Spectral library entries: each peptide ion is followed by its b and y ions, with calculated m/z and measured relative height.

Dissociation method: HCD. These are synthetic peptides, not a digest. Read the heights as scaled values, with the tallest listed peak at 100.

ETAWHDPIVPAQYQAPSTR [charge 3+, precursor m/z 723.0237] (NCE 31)
```text
(175.119 20) [y_1]
(302.135 4) [b_3]
(460.251 64) [y_4]
(531.289 69) [y_5]
(559.783 67) [y_10²⁺]
(609.317 8) [y_11²⁺]
(625.273 25) [b_5]
(659.347 75) [y_6]
(740.300 60) [b_6]
(822.410 82) [y_7]
(837.353 7) [b_7]
(950.437 100) [b_8]
(1021.506 49) [y_9]
(1049.505 82) [b_9]
(1118.559 94) [y_10]
(1217.595 8) [b_11]
```

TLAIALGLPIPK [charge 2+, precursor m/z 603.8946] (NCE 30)
```text
(147.113 30) [y_1]
(215.139 95) [b_2]
(244.166 73) [y_2]
(286.176 87) [b_3]
(399.260 18) [b_4]
(454.302 40) [y_4]
(624.408 68) [y_6]
(737.492 66) [y_7]
(808.529 100) [y_8]
(921.613 49) [y_9]
(992.650 86) [y_10]
```

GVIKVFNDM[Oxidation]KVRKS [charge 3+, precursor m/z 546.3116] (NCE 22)
```text
(106.050 2) [y_1]
(157.097 9) [b_2]
(270.181 10) [b_3]
(382.726 100) [y_6²⁺]
(390.246 4) [y_3]
(489.314 10) [y_4]
(497.261 6) [y_8²⁺]
(497.345 7) [b_5]
(570.795 25) [y_9²⁺]
(617.409 7) [y_5]
(620.329 59) [y_10²⁺]
(624.344 5) [b_11²⁺]
(684.377 59) [y_11²⁺]
(740.919 34) [y_12²⁺]
(873.483 29) [b_8]
```

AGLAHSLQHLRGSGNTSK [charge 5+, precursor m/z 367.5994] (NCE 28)
```text
(129.066 11) [b_2]
(147.113 45) [y_1]
(168.100 2) [y_3²⁺]
(234.145 36) [y_2]
(242.150 9) [b_3]
(335.193 14) [y_3]
(352.856 12) [y_10³⁺]
(403.709 9) [y_8²⁺]
(443.578 2) [b_13³⁺]
(449.235 6) [y_4]
(450.246 2) [b_5]
(458.243 6) [b_9²⁺]
(460.251 41) [y_9²⁺]
(462.248 16) [y_13³⁺]
(462.585 13) [b_14³⁺]
(507.934 68) [y_14³⁺]
(528.781 58) [y_10²⁺]
(531.613 47) [y_15³⁺]
(537.278 16) [b_6]
(592.810 22) [y_11²⁺]
(649.352 18) [y_12²⁺]
(692.868 100) [y_13²⁺]
(693.373 77) [b_14²⁺]
(806.411 4) [y_8]
(919.496 5) [y_9]
(1056.554 2) [y_10]
```

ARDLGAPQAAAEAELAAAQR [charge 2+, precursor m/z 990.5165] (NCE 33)
```text
(175.119 82) [y_1]
(228.146 26) [b_2]
(303.178 7) [y_2]
(343.172 70) [b_3]
(374.215 15) [y_3]
(445.252 19) [y_4]
(456.257 10) [b_4]
(513.278 9) [b_5]
(516.289 7) [y_5]
(576.294 18) [b_12²⁺]
(584.315 57) [b_6]
(611.812 10) [b_13²⁺]
(629.373 76) [y_6]
(676.334 32) [b_14²⁺]
(698.863 32) [y_14²⁺]
(732.876 24) [b_15²⁺]
(758.416 7) [y_7]
(768.394 10) [b_16²⁺]
(809.426 7) [b_8]
(829.453 70) [y_8]
(880.464 18) [b_9]
(951.501 24) [b_10]
(954.998 7) [y_19²⁺]
(958.495 53) [y_9]
(1022.538 20) [b_11]
(1029.532 34) [y_10]
(1100.569 42) [y_11]
(1151.580 47) [b_12]
(1171.607 37) [y_12]
(1222.617 18) [b_13]
(1351.660 48) [b_14]
(1396.718 100) [y_14]
(1464.744 10) [b_15]
(1467.755 10) [y_15]
(1524.776 18) [y_16]
(1535.781 9) [b_16]
(1606.818 9) [b_17]
(1637.861 20) [y_17]
(1805.914 6) [b_19]
```

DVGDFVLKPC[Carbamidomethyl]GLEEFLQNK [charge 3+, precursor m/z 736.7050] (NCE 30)
```text
(147.113 5) [y_1]
(215.103 71) [b_2]
(261.156 21) [y_2]
(272.124 17) [b_3]
(387.151 21) [b_4]
(389.214 10) [y_3]
(502.298 11) [y_4]
(534.219 13) [b_5]
(633.288 9) [b_6]
(649.367 13) [y_5]
(667.824 45) [y_11²⁺]
(731.872 37) [y_12²⁺]
(746.372 3) [b_7]
(778.409 13) [y_6]
(788.414 26) [y_13²⁺]
(837.948 25) [y_14²⁺]
(874.467 2) [b_8]
(907.452 12) [y_7]
(911.482 40) [y_15²⁺]
(968.995 14) [y_16²⁺]
(997.506 100) [y_17²⁺]
(1020.536 2) [y_8]
(1077.557 7) [y_9]
(1188.572 3) [b_11]
(1237.588 3) [y_10]
(1334.641 71) [y_11]
(1462.736 9) [y_12]
(1575.820 2) [y_13]
```